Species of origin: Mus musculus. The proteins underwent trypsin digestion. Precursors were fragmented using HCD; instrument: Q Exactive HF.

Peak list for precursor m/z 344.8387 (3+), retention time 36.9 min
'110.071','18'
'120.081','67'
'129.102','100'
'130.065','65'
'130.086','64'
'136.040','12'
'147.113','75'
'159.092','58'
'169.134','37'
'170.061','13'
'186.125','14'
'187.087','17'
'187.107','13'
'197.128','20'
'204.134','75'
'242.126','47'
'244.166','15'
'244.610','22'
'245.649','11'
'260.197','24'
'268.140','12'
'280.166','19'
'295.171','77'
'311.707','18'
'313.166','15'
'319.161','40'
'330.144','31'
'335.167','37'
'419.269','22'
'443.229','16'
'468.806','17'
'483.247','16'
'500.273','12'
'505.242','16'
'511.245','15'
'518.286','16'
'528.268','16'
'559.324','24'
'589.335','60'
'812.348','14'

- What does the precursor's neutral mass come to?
  (m/z − 1.00728) × 3 = 1031.494 Da.

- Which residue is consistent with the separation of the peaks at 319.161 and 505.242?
  The distance between the peaks is 186.081, which fits the residue mass of tryptophan (W), 186.079.

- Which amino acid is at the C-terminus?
  K (lysine).

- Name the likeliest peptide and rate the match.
  QRGWWDGK
Match probability: 99%

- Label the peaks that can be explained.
  129.10: y1-18, 130.09: y1-17, 147.11: y1, 159.09: Imm-W, 186.13: y2-18, 187.11: y2-17, 204.13: y2, 244.61: y4-17^2+, 268.14: b2-17, 319.16: y3, 500.27: a4, 505.24: y4, 511.25: b4-17, 528.27: b4, 812.35: b6-17